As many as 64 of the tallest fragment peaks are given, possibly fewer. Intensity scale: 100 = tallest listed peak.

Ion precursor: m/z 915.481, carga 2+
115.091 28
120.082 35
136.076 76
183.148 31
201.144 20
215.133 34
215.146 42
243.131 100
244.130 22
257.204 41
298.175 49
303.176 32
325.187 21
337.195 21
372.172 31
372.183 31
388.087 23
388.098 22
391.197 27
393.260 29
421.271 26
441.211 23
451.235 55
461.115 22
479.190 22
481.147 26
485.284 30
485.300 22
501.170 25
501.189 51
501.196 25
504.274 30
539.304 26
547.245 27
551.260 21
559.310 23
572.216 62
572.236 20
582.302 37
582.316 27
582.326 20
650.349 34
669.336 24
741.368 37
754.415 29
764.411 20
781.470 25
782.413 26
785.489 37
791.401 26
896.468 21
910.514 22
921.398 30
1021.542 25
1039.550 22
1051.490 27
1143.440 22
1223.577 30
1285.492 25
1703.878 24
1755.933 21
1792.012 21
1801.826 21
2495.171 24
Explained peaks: y8 (791.401), b2 (243.131), b3 (372.172), b5 (582.316), b6 (669.336), b7 (782.413), b8 (910.514), b9 (1039.550), b7-H2O (764.411), b9-H2O (1021.542), a2 (215.133), a7 (754.415), int(SGV) (244.130), int(PLS) (298.175), int(PLSLQ) (539.304)
Suggested sequence: LEEPLSLQELDTSSGVL [probable]
Modifications: none
Formula: C79H132N18O31
Explained intensity: 25%
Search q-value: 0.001
Protein: Coronin-1A (CORO1A, P31146)
Position in protein: 255-271
Organism: Homo sapiens
Observed mass: 1828.947 Da
Stretches of unproven order: L1-E2, P4-L5, L10-L17

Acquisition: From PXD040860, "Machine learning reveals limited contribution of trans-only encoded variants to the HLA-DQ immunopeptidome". Sample: Homo sapiens. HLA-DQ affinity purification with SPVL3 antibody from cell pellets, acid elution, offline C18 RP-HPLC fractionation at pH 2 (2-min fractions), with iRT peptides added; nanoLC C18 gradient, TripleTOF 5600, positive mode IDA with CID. The sample: run type: fraction series; strain: IHW09090; material: HLA-homozygous B lymphoblastoid cells; medium: RPMI with 15% fetal bovine serum and sodium pyruvate; extract: HLA-DQ-bound peptides (SPVL3 antibody affinity eluate); fraction: RP-HPLC fraction 25. The analysis was done without digesting the sample with a protease. Instrument = TripleTOF 5600.